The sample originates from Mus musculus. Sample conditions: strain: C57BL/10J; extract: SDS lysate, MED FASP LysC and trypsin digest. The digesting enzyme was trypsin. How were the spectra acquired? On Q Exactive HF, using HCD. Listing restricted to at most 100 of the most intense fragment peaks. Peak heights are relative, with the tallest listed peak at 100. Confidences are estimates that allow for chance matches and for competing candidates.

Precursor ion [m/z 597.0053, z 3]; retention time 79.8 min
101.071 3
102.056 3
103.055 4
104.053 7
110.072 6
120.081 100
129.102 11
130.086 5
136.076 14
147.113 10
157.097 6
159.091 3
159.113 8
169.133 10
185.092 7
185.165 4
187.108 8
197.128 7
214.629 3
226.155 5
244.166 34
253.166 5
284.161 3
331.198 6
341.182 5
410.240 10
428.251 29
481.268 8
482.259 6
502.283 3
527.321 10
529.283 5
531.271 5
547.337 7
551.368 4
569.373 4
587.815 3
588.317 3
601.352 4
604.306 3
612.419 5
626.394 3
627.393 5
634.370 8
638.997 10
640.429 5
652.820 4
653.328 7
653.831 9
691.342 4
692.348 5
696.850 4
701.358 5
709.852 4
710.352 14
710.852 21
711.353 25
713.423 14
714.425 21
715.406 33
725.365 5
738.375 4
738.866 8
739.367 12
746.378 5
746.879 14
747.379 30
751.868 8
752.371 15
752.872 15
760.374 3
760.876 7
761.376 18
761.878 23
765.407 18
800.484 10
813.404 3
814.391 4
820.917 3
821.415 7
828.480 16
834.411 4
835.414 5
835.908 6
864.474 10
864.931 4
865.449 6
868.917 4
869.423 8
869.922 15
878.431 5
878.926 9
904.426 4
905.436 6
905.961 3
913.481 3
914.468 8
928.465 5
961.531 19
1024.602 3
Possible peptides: {"IRTMVNLPVMSPFRK": 0.99}
Modified residues: none
Chemical formula: C80H137N23O19S2
Intensity explained: 26%
From protein: Inositol-trisphosphate 3-kinase A (Itpka, Q8R071)
Location: 168-182
Order taken from the database: I1-M4, N6-L7, P12-R14
Fragment ions:
104.05: imm M
120.08: imm F
129.10: y1-H2O+
130.09: y1-NH3+
147.11: y1+
253.17: b2-NH3+
481.27: y8++
502.28: b4+
547.34: y4+
601.35: b5+
634.37: y5+
765.41: y6+
800.48: a7+
828.48: b7+
864.47: y7+
961.53: y8+
1024.60: b9+